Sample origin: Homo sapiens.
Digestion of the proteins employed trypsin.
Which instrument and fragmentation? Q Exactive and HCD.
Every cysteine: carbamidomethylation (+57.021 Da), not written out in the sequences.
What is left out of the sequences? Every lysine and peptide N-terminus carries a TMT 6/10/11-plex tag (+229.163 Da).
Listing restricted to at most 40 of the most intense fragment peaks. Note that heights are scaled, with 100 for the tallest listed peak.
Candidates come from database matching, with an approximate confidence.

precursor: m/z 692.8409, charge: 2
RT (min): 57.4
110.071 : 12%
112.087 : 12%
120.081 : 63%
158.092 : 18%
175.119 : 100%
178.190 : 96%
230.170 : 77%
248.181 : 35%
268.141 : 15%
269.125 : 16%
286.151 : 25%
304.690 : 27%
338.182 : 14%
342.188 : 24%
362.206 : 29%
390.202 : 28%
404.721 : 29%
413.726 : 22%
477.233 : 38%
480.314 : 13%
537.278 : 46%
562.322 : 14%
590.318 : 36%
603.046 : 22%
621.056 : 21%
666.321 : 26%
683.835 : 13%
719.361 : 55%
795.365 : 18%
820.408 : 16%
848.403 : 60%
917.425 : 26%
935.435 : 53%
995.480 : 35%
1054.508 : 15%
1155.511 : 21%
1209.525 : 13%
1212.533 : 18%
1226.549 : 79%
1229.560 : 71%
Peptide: CSIEESFQR, 99%
PTMs: only the fixed ones | Molecular formula: C55[13C]4H94N15[15N]O20S | Theoretical neutral mass: 1383.6656 Da | Precursor error: +1.2 ppm | Matched intensity: 58% | From protein: Hydroxymethylglutaryl-CoA lyase, mitochondrial (HMGCL, P35914) | Location: 141-149 | Protein's organism: Homo sapiens | Peptide ends: one end was not made by the enzyme | Order taken from the database: F7-Q8
Ions assigned: imm(R-17) = 112.087; imm(F) = 120.081; y1-17 = 158.092; y1 = 175.119; whole tag = 230.170; y2-17 = 286.151; a1 = 362.206; b1 = 390.202; b2 = 477.233; y4 = 537.278; a3 = 562.322; b3 = 590.318; y5 = 666.321; parent-18^2 = 683.835; b4 = 719.361; y6 = 795.365; a5 = 820.408; b5 = 848.403; b6-18 = 917.425; b6 = 935.435; y8 = 995.480